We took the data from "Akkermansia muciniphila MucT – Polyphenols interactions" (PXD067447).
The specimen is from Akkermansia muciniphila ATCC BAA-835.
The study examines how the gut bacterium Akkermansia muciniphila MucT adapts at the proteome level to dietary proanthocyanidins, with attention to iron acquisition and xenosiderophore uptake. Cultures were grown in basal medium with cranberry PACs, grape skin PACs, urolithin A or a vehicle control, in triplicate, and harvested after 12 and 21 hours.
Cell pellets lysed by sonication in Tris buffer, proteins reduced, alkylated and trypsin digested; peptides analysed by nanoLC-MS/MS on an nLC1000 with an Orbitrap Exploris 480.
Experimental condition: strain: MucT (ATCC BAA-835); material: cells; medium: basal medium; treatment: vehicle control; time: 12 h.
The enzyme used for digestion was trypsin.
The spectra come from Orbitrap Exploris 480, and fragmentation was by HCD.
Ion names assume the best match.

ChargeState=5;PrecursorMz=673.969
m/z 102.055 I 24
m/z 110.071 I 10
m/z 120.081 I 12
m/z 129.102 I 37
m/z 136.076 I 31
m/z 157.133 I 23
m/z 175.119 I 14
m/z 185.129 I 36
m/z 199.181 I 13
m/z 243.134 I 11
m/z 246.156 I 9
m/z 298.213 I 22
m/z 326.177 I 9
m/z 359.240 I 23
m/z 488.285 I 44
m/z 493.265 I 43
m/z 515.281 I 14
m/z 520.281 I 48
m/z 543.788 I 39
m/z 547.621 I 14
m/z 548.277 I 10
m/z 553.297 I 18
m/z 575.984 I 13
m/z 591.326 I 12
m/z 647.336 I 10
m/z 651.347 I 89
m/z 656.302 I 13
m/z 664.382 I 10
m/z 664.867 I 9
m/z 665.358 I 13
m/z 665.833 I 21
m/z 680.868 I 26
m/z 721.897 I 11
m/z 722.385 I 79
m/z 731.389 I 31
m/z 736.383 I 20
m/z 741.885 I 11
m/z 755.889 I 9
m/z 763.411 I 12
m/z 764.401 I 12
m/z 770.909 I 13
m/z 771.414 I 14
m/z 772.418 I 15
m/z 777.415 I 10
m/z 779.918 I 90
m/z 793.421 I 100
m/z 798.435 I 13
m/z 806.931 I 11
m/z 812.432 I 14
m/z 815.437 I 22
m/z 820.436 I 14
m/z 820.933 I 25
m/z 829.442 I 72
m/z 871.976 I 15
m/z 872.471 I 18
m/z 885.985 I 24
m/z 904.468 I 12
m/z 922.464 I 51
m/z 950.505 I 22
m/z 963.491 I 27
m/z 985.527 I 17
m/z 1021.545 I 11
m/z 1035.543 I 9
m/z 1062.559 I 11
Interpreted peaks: 647.34: y6; 963.49: y9 +GMK; 1062.56: y10 +V; 680.87: y13²⁺ +GLQ; 731.39: y14²⁺ +T; 779.92: y15²⁺ +P; 520.28: y15³⁺; 815.44: y16²⁺ +A; 871.98: y17²⁺ +L; 651.35: y30⁵⁺; 185.13: b2 +IA; 298.21: b3 +L; 755.89: b13²⁺; 812.43: b14²⁺ +I; 129.10: y1-H2O; 722.39: y14-H2O²⁺; 770.91: y15-H2O²⁺; 771.41: y15-NH3²⁺; 806.93: y16-NH3²⁺; 985.53: b9-H2O; 493.27: b9-H2O²⁺; 665.36: b12-H2O²⁺; 157.13: a2; 243.13: internal IE; 102.06: imm E; 136.08: imm Y; 872.47: y17²⁺ M+1
Best hit: IALIEYKDGEKSYILAPTGLQVGMKVESGQK (confidence 90%)
Modifications: none
Intensity explained: 51%
Bond coverage: 12 of 30
Taxon: Akkermansia muciniphila
Observed mass: 3364.809 Da
Order not shown by the fragments: I4-Y13, G19-Q21, G23-K25, V26-K31